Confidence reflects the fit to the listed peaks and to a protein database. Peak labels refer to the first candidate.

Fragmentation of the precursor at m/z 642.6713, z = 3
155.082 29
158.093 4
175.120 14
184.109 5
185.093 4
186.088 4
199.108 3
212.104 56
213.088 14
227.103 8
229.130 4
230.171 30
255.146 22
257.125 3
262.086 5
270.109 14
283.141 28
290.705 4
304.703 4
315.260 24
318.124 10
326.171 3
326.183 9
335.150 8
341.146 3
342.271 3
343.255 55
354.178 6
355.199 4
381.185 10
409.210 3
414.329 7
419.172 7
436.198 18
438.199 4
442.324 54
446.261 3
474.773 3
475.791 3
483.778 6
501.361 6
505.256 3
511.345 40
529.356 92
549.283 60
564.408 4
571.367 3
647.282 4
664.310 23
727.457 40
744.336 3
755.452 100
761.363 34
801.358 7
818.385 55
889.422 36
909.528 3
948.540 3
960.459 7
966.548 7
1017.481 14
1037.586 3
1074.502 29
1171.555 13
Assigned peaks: y1 +R = 175.120, y2 +C(cam) = 335.150, y3 +T = 436.198, y4 +L = 549.283, y5 +N(deam) = 664.310, y6 +P = 761.363, y6 2+ = 381.185, y7 +G = 818.385, y8 +A = 889.422, y9 +A = 960.459, y10 +G = 1017.481, y11 +G = 1074.502, y12 +P = 1171.555, b1 +(tmt)-I = 343.255, b2 +V = 442.324, b3 +S = 529.356, b5 +PE = 755.452, b7 +PG = 909.528, b8 +G = 966.548, b9 +A = 1037.586, y1-NH3 = 158.093, y2-NH3 = 318.124, y3-NH3 = 419.172, y5-NH3 = 647.282, y6-NH3 = 744.336, y7-NH3 = 801.358, b3-H2O = 511.345, b8-H2O = 948.540, a1 = 315.260, a2 = 414.329, a3 = 501.361, a5 = 727.457, PG internal = 155.082, SP internal = 185.093, GGA internal = 186.088, PE-CO internal = 199.108, PGG internal = 212.104, PN(deam) internal = 213.088, PE internal = 227.103, GGAA internal = 257.125, TC(cam) internal = 262.086, GPN(deam) internal = 270.109, PGGA internal = 283.141, PN(deam)L internal = 326.171, EPGG internal = 341.146, PGGAA internal = 354.178, PEPGG internal = 438.199, intact tag = 230.171
Top hit: (tmt)-IVSPEPGGAAGPN(deam)LTC(cam)R
Certainty: 0.99
Modifications: a TMT 6/10/11-plex tag on the N-terminus, deamidation on N13 and carbamidomethylation on C16
Molecular formula: C79[13C]4H137N22[15N]O27S
Backbone bonds with an ion: 15 of 16
Residues the ladder does not order: P4-E5

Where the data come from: The sample was obtained from Mus musculus. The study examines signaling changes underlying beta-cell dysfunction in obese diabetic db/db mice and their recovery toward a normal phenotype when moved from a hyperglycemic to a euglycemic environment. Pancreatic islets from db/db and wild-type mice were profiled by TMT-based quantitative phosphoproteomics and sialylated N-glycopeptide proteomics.